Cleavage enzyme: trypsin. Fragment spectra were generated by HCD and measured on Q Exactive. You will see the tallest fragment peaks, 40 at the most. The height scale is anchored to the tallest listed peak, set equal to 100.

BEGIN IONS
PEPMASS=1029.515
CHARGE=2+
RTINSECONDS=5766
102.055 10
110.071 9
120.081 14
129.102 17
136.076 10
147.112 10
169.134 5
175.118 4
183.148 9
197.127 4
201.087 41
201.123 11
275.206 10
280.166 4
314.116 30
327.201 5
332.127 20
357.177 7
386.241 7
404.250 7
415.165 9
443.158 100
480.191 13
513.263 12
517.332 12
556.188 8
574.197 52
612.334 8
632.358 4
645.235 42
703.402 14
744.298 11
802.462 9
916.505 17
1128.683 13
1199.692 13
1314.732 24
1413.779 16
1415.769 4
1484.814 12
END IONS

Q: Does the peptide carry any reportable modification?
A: Yes, specifically cyclisation to pyroglutamate on the N-terminus.

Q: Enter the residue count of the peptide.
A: Number of residues: 19.

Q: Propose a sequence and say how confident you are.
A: {"(-17.03)-QMAEMAVDAVLNVADIEKK": "99%"}

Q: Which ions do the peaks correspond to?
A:
147.112	y1
275.206	y2
404.250	y3
517.332	y4
632.358	y5
703.402	y6
802.462	y7
916.505	y8
1199.692	y11
1314.732	y12
1413.779	y13
1484.814	y14
314.116	b3
443.158	b4
574.197	b5
645.235	b6
744.298	b7
129.102	y1-18
386.241	y3-18
556.188	b5-18
415.165	a4
201.087	internal AE
327.201	internal VLN
332.127	internal MAE
357.177	internal AVDA
102.055	E immonium